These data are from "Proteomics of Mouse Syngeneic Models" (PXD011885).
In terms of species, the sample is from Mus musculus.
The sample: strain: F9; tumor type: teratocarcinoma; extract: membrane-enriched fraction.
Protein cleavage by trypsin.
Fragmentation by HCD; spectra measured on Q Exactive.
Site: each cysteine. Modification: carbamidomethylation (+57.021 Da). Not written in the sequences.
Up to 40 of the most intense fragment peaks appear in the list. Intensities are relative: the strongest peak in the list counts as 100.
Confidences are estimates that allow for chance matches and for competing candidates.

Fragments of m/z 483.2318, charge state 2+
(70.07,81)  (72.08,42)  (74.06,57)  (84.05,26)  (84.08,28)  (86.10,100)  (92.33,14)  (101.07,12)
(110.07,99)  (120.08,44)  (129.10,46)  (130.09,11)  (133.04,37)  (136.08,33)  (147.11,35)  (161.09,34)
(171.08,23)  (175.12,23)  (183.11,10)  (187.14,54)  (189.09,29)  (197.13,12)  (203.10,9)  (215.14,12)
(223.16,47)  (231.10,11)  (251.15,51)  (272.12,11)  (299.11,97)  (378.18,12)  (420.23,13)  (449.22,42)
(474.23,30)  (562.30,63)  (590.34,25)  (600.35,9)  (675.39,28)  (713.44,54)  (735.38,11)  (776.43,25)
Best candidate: QSCGLCLK
Conf.: high, 90%
Formula: C38H68N12O13S2
Theoretical neutral mass: 964.4470 Da
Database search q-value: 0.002
Protein's organism: Mus musculus
Precursor neutral mass: 964.449 Da
Residues whose order the peaks leave open: Q1-C3, G4-L5, C6-L7
Peak identities:
(70.07,81) [none]  (72.08,42) [none]  (74.06,57) [none]  (84.05,26) [Imm-Q-NH3]  (84.08,28) [Imm-K-NH3]  (86.10,100) [Imm-L/I]  (92.33,14) [none]  (101.07,12) [a1]
(110.07,99) [none]  (120.08,44) [none]  (129.10,46) [y1-H2O]  (130.09,11) [y1-NH3]  (133.04,37) [Imm-C(cam)]  (136.08,33) [none]  (147.11,35) [y1]  (161.09,34) [none]
(171.08,23) [none]  (175.12,23) [none]  (183.11,10) [none]  (187.14,54) [none]  (189.09,29) [none]  (197.13,12) [none]  (203.10,9) [none]  (215.14,12) [none]
(223.16,47) [none]  (231.10,11) [none]  (251.15,51) [none]  (272.12,11) [none]  (299.11,97) [none]  (378.18,12) [none]  (420.23,13) [y3]  (449.22,42) [none]
(474.23,30) [p-H2O 2+]  (562.30,63) [none]  (590.34,25) [y5]  (600.35,9) [none]  (675.39,28) [none]  (713.44,54) [none]  (735.38,11) [none]  (776.43,25) [none]